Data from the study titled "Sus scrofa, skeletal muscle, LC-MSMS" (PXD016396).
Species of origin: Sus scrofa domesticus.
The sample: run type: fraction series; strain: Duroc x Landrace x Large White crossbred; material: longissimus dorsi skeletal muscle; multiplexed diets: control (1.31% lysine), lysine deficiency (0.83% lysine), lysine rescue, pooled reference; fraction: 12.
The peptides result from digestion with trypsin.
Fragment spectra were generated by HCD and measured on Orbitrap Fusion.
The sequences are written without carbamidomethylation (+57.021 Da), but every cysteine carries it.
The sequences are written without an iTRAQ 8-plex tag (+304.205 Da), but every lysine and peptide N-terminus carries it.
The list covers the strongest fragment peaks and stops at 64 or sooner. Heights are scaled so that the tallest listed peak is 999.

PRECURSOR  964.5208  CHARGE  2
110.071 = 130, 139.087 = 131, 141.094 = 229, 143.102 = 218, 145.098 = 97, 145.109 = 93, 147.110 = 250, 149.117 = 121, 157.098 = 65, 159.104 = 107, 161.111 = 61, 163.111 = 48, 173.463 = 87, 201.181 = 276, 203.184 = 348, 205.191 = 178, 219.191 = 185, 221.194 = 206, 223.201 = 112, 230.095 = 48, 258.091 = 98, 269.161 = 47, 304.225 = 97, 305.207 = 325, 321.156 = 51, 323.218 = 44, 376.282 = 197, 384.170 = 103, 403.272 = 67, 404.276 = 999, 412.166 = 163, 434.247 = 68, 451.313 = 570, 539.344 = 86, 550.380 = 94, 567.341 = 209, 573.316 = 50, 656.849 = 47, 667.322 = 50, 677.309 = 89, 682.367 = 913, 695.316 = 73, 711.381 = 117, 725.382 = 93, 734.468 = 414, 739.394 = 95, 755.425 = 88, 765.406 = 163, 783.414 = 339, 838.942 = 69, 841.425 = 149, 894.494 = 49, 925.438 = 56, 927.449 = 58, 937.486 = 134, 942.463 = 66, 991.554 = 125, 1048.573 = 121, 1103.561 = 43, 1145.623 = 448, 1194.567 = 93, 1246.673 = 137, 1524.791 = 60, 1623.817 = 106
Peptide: VYDTPGPCPSVK
Assignment confidence: 0.99
Chemical formula: C72[13C]14H138N20[15N]2O25S | Calculated monoisotopic mass: 1927.0335 Da | Precursor error: -3.3 ppm | Explained intensity: 51% | Cleavages seen: 10 of 11 | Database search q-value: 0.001 | Neutral mass: 1927.027 Da | Stretches of unproven order: P9-S10
Peak annotations: 404.276 (b1) | 682.367 (b3) | 451.313 (y1) | 1145.623 (y8) | 734.468 (y4) | 783.414 (b4) | 567.341 (b2) | 376.282 (a1) | 765.406 (b4-H2O) | 1246.673 (y9) | 937.486 (b6) | 991.554 (y6) | 1048.573 (y7) | 258.091 (internal PC) | 550.380 (y2) | 1194.567 (b8) | 755.425 (a4) | 539.344 (a2) | 573.316 (y8++) | 894.494 (y5) | 230.095 (internal PC-CO)